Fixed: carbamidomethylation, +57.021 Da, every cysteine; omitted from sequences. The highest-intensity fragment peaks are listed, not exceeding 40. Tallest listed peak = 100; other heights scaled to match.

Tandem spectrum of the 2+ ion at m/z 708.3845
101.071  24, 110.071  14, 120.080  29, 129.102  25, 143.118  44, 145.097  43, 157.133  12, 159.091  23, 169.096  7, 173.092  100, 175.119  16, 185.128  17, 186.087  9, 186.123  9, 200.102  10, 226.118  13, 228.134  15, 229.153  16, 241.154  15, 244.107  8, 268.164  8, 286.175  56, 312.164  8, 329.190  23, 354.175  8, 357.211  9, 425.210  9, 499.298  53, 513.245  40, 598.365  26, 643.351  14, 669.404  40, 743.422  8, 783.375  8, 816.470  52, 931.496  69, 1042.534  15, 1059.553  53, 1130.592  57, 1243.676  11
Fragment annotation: 175.12 y_1 +R | 329.19 y_3 +GP | 499.30 y_5 +GL | 598.37 y_6 +V | 669.40 y_7 +A | 816.47 y_8 +F | 931.50 y_9 +D | 1059.55 y_10 +Q | 1130.59 y_11 +A | 1243.68 y_12 +L | 173.09 b_2 +TA | 286.18 b_3 +L | 357.21 b_4 +A | 312.16 y_3-NH3 | 1042.53 y_10-NH3 | 268.16 b_3-H2O | 145.10 a_2 | 157.13 int AL-CO | 185.13 int AL | 200.10 int AQ | 228.13 int AVG | 101.07 Imm-Q | 120.08 Imm-F
What it could be: {"TALAQDFAVGLGPR": 0.99}
Modifications: none
Chemical formula: C63H102N18O19
Calculated monoisotopic mass: 1414.7569 Da
Mass error: -1.7 ppm
Explained intensity: 74%
Source protein: Carnitine O-palmitoyltransferase 1, liver isoform (CPT1A, P50416)
Residues: 203-216
Protein's organism: Homo sapiens

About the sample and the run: Origin (species): Homo sapiens. The fragmentation method was HCD.